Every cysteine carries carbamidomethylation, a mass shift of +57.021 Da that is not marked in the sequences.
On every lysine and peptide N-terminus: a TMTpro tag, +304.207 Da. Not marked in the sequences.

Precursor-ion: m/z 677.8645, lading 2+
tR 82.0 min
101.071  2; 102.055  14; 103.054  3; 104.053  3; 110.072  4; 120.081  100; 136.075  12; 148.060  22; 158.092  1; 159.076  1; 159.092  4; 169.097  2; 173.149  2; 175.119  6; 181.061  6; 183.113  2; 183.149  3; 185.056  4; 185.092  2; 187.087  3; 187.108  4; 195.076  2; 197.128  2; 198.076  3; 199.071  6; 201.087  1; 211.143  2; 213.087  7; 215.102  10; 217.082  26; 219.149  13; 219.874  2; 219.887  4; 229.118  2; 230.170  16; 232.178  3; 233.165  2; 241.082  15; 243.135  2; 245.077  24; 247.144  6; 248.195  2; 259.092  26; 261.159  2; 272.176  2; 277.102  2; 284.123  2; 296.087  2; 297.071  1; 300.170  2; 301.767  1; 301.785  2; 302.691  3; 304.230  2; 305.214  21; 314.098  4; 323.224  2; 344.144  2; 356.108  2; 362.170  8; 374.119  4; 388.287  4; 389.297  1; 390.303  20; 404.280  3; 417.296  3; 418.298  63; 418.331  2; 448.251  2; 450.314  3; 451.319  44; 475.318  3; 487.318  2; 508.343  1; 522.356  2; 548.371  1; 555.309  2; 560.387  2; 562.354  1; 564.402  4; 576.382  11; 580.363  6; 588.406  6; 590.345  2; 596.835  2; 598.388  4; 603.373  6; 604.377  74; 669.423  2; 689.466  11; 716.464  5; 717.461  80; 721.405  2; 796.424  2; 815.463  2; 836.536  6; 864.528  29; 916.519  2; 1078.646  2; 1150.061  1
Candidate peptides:
* IWIFVDEE, good, 95%
Modified residues: only the fixed ones | Elemental formula: C59[13C]7H96N10[15N]2O18 | Matched intensity: 69% | Bond coverage: 6 of 7 | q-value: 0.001 | Taxon: Arabidopsis thaliana | Neutral mass: 1353.714 Da
Matched peaks: 102.055 -> imm(E) | 120.081 -> imm(F) | 148.060 -> y1 | 159.092 -> imm(W) | 187.108 -> int. VD-CO | 215.102 -> int. VD | 217.082 -> int. DE-CO | 219.149 -> int. FV-CO | 233.165 -> int. IF-CO | 245.077 -> int. DE | 247.144 -> int. FV | 259.092 -> y2-H2O | 261.159 -> int. IF | 272.176 -> int. WI-CO | 277.102 -> y2 | 300.170 -> int. WI | 305.214 -> tag ion | 344.144 -> int. VDE | 362.170 -> int. FVD | 374.119 -> y3-H2O | 390.303 -> a1 | 418.298 -> b1 | 576.382 -> a2 | 604.377 -> b2 | 689.466 -> a3 | 717.461 -> b3 | 836.536 -> a4 | 864.528 -> b4

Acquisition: Organism(s): Arabidopsis thaliana. Sample conditions: material: seedlings; medium: MS solid medium. The sample was digested using trypsin. Fragmentation: HCD; instrument: Q Exactive HF.